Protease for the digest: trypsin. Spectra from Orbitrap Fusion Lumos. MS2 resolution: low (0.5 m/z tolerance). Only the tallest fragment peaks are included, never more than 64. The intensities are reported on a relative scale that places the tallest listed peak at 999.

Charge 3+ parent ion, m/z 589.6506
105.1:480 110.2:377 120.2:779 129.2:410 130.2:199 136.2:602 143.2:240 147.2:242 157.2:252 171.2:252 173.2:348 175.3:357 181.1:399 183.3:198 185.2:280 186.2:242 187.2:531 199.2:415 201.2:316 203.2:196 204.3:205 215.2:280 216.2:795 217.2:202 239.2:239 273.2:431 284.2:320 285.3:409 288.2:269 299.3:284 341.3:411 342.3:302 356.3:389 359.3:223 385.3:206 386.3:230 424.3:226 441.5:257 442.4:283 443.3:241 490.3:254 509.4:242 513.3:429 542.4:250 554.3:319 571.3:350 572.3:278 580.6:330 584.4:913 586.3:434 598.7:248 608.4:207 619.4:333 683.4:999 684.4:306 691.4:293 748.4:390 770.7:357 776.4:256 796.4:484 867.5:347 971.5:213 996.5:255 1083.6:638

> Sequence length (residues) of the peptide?
Peptide length = 18 residues.

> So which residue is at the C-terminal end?
It is glycine (G).

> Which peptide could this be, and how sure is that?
{"SQGLNALSEAIVAATHKG": "99%"}

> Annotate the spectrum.
y7 = 683.4, y6 = 584.4, b2 = 216.2, y11 = 1083.6, y8 = 796.4, b3 = 273.2, y5 = 513.3, y3 = 341.3, y15(2+) = 748.4, imm H = 110.2, b6 = 571.3, y9 = 867.5, b6-NH3 = 554.3, y14(2+) = 691.4, y4 = 442.4, y16(2+) = 776.4, y10 = 996.5, y10-NH3(2+) or y10-H2O(2+) = 490.3, y3(2+) = 171.2, y11(2+) = 542.4, y12(2+) = 598.7, b4 or b8(2+) = 386.3, y4-H2O = 424.3, b10 = 971.5, y2 = 204.3

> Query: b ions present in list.
b2, b3, b6 and b10.

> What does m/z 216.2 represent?
What appears at m/z 216.2 is b2, namely the first 2 residues (SQ), charge 1+.